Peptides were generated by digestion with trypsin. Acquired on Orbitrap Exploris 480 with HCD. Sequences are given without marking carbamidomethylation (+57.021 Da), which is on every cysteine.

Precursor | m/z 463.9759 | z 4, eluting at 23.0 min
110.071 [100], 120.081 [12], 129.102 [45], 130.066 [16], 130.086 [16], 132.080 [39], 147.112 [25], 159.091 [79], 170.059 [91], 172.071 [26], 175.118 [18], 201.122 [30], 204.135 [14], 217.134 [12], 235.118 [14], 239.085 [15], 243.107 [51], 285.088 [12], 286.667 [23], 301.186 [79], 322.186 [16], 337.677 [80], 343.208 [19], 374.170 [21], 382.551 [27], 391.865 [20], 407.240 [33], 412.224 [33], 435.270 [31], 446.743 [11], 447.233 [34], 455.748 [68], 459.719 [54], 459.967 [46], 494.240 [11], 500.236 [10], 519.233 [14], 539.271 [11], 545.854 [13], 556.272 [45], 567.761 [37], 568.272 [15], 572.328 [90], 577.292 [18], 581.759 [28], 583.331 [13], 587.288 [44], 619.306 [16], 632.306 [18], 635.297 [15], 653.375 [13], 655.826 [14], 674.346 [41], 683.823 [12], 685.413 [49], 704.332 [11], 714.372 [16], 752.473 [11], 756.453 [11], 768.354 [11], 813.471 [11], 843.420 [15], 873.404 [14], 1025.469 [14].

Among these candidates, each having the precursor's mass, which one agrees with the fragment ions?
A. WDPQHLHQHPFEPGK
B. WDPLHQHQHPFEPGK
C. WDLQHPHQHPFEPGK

C
Ion matches (b and y): 7 for A, 7 for B and 10 for C.

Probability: 0.99
Fragment ions: 147.112 y1; 204.135 y2; 301.186 y3; 577.292 y5; 674.346 y6; 337.677 y6++; 587.288 y10++; 391.865 y10+++; 655.826 y11++; 556.272 y14+++; 129.102 y1-H2O; 130.086 y1-NH3; 412.224 y4-H2O; 1025.469 b8-NH3; 581.759 b9-NH3++; 768.354 b12-NH3++; 459.719 parent-NH3++++; 374.170 PFE internal; 500.236 QHPH internal; 110.071 imm. H; 120.081 imm. F; 159.091 imm. W; 459.967 parent-NH3++++ iso1
Likely also present: NGAIHIFR, charge 2, m/z 464.26; its peaks: 172.071 b2; 175.118 y1; 243.107 b3; 322.186 y2; 435.270 y3; 572.328 y4; 685.413 y5; 756.453 y6; 813.471 y7